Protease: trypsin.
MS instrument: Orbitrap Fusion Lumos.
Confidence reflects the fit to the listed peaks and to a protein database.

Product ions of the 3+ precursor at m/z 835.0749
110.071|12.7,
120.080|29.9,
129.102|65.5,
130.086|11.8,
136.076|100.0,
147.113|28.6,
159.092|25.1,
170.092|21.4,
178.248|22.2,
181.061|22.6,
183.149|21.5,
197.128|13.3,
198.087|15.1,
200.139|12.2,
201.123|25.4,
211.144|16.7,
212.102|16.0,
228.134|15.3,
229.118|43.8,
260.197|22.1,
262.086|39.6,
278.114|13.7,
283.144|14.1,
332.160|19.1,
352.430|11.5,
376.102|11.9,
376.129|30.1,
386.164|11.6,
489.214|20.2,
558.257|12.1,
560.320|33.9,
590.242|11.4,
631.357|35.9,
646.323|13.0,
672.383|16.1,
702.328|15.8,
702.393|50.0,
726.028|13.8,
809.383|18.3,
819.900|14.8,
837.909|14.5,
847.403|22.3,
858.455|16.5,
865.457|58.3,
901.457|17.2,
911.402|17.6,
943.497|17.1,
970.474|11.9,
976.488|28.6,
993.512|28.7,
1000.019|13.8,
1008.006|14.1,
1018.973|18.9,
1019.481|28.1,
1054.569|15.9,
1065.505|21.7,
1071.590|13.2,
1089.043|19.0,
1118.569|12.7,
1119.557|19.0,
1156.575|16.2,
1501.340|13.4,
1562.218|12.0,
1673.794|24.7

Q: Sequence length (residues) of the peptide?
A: Length: 22 residues.

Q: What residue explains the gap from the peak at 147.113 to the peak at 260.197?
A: The spacing of 113.084 matches leucine or isoleucine (L/I), whose residue mass is 113.084.

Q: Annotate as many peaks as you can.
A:
147.113: y1+ +K
260.197: y2+ +L
560.320: y5+ +GGW
631.357: y6+ +A
702.393: y7+ +A
865.457: y8+ +Y
993.512: y9+ +Q
1156.575: y10+ +Y
1673.794: y15+
901.457: y16++ +K
1008.006: y18++ +NV
262.086: b2+ +NM(+15.99)
376.129: b3+ +N
489.214: b4+ +L
702.328: b6+ +NV
129.102: y1-H2O+
130.086: y1-NH3+
976.488: y9-NH3+
198.087: b2-CH4SO+
200.139: NL-CO internal
228.134: NL internal
120.080: imm F
136.076: imm Y
159.092: imm W

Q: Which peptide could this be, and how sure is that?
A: NM(+15.99)NLNVKPGTDFYQYAAGGWLK
Assignment confidence: confident
Next best: none in contention